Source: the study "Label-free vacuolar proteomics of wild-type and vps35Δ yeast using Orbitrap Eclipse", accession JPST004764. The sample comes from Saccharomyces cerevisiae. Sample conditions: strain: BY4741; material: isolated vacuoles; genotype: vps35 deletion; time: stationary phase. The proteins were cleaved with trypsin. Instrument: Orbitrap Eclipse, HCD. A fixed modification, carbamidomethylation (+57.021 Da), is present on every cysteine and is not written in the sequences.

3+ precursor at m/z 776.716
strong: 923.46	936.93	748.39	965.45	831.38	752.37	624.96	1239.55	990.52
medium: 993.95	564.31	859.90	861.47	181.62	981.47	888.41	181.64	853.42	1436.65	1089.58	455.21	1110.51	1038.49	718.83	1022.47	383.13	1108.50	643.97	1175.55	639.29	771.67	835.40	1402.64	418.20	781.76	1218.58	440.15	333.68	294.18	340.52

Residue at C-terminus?
That is lysine (K).

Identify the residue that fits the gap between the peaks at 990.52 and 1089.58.
Peak-to-peak difference 99.06; matches valine (V), residue mass 99.07.

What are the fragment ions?
294.18 y2; 748.39 y6; 861.47 y7; 990.52 y8; 1089.58 y9; 639.29 b5; 752.37 b6; 853.42 b7; 981.47 b8; 1110.51 b9; 1239.55 b10; 835.40 b7-H2O; 418.20 b7-H2O²⁺; 455.21 int. PLED

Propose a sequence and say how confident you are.
DRGYFITQEEVELPLEDFK - firm

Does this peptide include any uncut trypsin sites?
Uncut after R2; total 1.